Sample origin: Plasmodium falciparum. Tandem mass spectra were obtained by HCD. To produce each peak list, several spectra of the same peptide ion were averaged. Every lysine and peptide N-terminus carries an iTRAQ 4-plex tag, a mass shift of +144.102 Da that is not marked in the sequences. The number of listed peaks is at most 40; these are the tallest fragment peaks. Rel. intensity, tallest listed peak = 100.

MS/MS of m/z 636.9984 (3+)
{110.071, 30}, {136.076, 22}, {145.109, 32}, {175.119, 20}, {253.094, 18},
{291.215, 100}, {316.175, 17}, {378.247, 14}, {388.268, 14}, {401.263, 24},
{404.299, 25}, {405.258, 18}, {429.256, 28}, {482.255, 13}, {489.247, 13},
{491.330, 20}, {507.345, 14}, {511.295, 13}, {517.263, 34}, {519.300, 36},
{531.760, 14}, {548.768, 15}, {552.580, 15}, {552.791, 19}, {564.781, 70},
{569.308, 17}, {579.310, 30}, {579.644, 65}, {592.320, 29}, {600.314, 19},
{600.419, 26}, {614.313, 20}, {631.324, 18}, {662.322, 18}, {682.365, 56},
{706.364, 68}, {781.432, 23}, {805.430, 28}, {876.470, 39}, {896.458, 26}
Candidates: {"GNLYNVAHDVYNNK": "99%"}
Modifications: only the fixed ones; Formula: C79[13C]6H129N23[15N]2O25; Explained intensity: 66%; Bond coverage: 12 of 13
Assignments: {"H immonium": 110.07, "Y immonium": 136.08, "tag ion": 145.11, "internal-HD": 253.09, "y(1)": 291.22, "b(2)": 316.18, "a(3)": 401.26, "y(2)": 405.26, "b(3)": 429.26, "y(7)^2": 517.26, "y(3)": 519.30, "b(9)^2": 564.78, "b(4)": 592.32, "b(10)^2": 614.31, "precursor-NH3^3": 631.32, "y(4)": 682.37, "b(5)": 706.36, "y(5)": 781.43, "b(6)": 805.43, "b(7)": 876.47, "y(6)": 896.46}